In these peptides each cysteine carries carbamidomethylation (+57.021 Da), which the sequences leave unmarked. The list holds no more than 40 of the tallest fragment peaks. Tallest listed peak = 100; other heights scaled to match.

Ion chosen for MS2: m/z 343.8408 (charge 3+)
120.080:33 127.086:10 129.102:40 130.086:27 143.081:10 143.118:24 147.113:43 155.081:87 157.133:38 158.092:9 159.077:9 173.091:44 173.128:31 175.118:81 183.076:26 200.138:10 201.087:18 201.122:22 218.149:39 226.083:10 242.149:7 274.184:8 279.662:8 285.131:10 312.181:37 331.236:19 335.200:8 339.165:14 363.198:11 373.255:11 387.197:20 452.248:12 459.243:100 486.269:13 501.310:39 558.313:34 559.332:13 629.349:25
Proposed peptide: EAEAAVFHR (99%)
Modified residues: none | Precursor error: -3.3 ppm | Matched intensity: 44% | Order not fixed by the main ion series: E1-A2, E3-A4
Ion assignments: {"y3+": 459.243, "y1+": 175.118, "a2+": 173.091, "y2+": 312.181, "y4+": 558.313, "imm(F)": 120.080, "b2-H2O+": 183.076, "y5+": 629.349, "b2+": 201.087, "internal-FH": 285.131, "internal-AA": 143.081, "y1-NH3+": 158.092, "y4++": 279.662, "internal-AAV": 242.149}

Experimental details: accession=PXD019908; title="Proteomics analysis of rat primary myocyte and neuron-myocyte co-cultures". Organism of origin: Rattus norvegicus. The peptides result from digestion with trypsin. Spectra were acquired on Q Exactive.